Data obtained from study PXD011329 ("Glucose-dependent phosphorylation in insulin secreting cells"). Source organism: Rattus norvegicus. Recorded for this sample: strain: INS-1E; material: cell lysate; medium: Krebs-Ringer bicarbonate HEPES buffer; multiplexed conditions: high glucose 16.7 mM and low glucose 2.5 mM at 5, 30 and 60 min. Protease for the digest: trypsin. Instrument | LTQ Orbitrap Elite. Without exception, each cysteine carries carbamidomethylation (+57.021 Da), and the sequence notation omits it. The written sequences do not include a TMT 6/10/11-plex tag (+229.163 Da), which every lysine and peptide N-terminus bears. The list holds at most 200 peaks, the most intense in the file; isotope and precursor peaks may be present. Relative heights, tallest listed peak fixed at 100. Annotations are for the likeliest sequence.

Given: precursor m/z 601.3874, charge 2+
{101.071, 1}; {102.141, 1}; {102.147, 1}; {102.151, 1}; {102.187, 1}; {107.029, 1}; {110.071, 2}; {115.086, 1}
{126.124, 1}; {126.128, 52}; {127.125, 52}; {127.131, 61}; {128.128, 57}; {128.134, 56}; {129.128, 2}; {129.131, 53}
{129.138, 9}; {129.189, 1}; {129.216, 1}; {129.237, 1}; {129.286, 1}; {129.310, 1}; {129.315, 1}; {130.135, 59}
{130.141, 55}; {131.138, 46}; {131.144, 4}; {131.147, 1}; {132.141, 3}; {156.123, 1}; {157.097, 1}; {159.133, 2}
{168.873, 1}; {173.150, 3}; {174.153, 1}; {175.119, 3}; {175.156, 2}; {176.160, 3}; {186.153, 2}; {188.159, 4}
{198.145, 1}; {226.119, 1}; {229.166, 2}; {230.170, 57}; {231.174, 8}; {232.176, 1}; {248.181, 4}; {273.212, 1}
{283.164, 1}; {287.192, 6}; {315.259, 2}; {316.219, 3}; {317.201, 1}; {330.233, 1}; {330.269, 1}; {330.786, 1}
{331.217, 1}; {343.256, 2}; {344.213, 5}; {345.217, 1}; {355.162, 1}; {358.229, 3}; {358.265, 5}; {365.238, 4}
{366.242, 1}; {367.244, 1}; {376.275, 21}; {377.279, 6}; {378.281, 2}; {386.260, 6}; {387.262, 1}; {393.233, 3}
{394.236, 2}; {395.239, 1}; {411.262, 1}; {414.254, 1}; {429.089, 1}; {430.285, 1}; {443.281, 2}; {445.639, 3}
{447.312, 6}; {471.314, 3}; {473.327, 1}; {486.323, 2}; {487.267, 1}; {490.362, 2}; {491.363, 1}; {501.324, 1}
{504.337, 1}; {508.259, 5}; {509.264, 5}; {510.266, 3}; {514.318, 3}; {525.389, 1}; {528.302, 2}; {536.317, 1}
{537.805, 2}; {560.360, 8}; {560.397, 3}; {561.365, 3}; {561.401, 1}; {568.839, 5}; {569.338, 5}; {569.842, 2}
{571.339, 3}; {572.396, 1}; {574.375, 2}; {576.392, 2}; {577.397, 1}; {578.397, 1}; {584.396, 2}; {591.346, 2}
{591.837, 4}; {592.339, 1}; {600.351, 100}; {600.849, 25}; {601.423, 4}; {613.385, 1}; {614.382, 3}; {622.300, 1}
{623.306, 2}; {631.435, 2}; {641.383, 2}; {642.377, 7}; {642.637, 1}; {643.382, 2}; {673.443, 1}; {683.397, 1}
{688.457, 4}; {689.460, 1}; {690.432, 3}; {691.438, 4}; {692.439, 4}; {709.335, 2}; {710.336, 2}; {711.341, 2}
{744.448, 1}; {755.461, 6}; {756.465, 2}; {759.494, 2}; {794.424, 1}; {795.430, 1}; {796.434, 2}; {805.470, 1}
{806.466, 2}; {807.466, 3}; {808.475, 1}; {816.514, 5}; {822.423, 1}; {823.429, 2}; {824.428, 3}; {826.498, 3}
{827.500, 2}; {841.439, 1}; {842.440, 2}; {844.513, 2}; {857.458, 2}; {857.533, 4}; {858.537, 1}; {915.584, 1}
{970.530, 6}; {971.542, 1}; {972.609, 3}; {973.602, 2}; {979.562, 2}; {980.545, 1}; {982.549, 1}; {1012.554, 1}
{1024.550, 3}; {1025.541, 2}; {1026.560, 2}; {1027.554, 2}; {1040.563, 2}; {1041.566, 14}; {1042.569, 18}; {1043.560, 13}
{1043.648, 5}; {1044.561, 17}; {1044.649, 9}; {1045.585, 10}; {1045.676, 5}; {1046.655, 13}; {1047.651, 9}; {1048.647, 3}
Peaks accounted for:
376.275	y_1+ +K
447.312	y_2+ +A
560.397	y_3+ +I
631.435	y_4+ +A
316.219	y_4++
688.457	y_5+ +G
759.494	y_6+ +A
816.514	y_7+ +G
915.584	y_8+ +V
287.192	b_1+ +G
386.260	b_2+ +V
443.281	b_3+ +G
514.318	b_4+ +A
571.339	b_5+ +G
642.377	b_6+ +A
755.461	b_7+ +I
826.498	b_8+ +A
430.285	y_2-NH3+
358.265	a_2+
486.323	a_4+
614.382	a_6+
230.170	intact tag
126.124	reporter ion
126.128	reporter ion
127.125	reporter ion
127.131	reporter ion
128.128	reporter ion
128.134	reporter ion
129.128	reporter ion
129.131	reporter ion
129.138	reporter ion
130.135	reporter ion
130.141	reporter ion
131.138	reporter ion
131.144	reporter ion
131.147	reporter ion
132.141	reporter ion M+1
231.174	intact tag M+1
232.176	intact tag M+2
377.279	y_1+ M+1
378.281	y_1+ M+2
387.262	b_2+ M+1
561.401	y_3+ M+1
643.382	b_6+ M+1
689.460	y_5+ M+1
756.465	b_7+ M+1
827.500	b_8+ M+1
Sequence: GVGAGAIAK - 0.99
Elemental formula: C48[13C]8H98N12[15N]2O14
Precursor mass error: +0.5 ppm
Explained intensity: 59%
Bonds covered: 8 of 8
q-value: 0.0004
Protein's organism: Rattus norvegicus
Precursor neutral mass: 1200.760 Da